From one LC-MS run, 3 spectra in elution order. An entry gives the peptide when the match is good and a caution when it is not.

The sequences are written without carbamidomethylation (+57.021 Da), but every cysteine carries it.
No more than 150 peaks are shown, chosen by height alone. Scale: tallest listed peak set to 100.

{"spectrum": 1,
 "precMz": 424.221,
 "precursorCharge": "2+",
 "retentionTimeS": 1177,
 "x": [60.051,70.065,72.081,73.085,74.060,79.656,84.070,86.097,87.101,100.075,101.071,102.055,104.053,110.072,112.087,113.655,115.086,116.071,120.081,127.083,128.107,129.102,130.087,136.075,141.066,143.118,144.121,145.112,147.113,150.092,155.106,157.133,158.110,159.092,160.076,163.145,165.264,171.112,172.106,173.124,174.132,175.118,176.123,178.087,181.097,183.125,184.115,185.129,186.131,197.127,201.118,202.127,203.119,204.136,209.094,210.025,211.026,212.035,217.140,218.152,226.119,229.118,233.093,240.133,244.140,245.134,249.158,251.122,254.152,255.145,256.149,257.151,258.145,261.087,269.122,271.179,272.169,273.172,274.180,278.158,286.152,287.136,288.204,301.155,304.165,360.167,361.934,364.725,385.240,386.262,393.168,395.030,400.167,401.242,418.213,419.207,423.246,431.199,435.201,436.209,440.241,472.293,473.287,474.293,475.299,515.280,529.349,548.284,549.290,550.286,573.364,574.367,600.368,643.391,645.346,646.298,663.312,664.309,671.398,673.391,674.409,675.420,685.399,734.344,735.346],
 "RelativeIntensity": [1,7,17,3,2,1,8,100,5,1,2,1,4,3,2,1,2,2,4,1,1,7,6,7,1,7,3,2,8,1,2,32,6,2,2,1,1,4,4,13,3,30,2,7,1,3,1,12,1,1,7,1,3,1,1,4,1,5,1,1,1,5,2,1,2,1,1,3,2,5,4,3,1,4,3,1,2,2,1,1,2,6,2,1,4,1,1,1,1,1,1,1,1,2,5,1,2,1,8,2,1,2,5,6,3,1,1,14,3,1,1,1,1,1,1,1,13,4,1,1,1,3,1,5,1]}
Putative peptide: LADLMER
Reliability: confident, 99%
Other candidates: n/a
Peak assignments: 175.12 (y1) | 435.20 (y3) | 548.28 (y4) | 663.31 (y5) | 734.34 (y6) | 185.13 (b2) | 286.15 (y2-H2O) | 287.14 (y2-NH3) | 157.13 (a2) | 229.12 (internal-DL) | 86.10 (imm(L/I)) | 102.06 (imm(E)) | 104.05 (imm(M)) | 112.09 (imm(R-NH3)) | 87.10 (imm(L/I) 13C) | 176.12 (y1 13C) | 186.13 (b2 13C) | 549.29 (y4 13C) | 664.31 (y5 13C) | 735.35 (y6 13C)

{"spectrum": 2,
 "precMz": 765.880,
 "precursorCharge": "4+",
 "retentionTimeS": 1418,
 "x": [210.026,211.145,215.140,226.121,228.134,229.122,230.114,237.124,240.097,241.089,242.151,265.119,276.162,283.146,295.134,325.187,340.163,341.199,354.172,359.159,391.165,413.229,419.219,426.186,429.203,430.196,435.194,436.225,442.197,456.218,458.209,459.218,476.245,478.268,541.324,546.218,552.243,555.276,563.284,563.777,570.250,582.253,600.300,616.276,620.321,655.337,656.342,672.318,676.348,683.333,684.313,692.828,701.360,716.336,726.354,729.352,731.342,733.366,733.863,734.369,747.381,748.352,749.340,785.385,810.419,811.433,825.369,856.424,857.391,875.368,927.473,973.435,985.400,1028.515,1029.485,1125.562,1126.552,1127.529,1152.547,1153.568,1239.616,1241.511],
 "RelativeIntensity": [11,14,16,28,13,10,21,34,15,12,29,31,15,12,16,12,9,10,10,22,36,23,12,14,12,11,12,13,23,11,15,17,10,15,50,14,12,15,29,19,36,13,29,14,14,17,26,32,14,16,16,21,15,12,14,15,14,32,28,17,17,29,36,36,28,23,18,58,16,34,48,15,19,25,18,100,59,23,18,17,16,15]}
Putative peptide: LQTQEPLPAGSEQLANGSNPTAAEDKHTR
Reliability: probable, 90%
Other candidates: n/a
Peak assignments: 276.16 (y2) | 413.23 (y3) | 541.32 (y4) | 656.34 (y5) | 785.39 (y6) | 856.42 (y7) | 927.47 (y8) | 1028.52 (y9) | 1125.56 (y10) | 563.28 (y10++) | 1239.62 (y11) | 242.15 (b2) | 600.30 (b5) | 683.33 (y13-H2O++) | 325.19 (b3-H2O) | 226.12 (internal-PAG) | 359.16 (internal-TQE) | 442.20 (internal-PAGSE) | 570.25 (internal-PAGSEQ)

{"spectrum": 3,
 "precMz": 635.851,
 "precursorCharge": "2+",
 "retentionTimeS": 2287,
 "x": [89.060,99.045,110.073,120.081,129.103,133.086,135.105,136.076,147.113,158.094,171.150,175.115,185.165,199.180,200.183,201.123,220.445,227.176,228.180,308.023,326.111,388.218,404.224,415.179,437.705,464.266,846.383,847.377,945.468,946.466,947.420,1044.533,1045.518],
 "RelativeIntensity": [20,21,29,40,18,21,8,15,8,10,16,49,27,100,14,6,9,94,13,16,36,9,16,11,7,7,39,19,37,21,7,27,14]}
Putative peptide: not identified

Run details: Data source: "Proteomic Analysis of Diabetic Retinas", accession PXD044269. Sample source (organism): Mus musculus. The digestion used trypsin. What were the spectra measured on? LTQ Orbitrap Velos.